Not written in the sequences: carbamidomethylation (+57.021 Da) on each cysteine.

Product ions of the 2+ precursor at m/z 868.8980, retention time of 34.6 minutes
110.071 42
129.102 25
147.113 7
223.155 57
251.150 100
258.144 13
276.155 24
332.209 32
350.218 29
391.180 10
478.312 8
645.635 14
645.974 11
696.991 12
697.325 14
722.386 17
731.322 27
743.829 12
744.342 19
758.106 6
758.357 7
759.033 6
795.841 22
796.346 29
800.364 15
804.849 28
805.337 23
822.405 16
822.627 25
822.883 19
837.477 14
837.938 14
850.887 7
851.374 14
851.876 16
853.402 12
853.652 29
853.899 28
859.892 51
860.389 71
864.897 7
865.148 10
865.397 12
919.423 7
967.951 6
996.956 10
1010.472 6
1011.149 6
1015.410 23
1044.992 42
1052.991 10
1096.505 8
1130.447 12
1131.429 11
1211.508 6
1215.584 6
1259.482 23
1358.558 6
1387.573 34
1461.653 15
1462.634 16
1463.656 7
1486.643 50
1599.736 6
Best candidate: unidentified
Neutral mass: 1735.781 Da

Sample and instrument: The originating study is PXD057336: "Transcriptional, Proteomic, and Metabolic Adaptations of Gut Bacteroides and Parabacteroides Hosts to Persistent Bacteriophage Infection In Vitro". The protease here was trypsin. Run on Orbitrap Exploris 480, fragmented with HCD.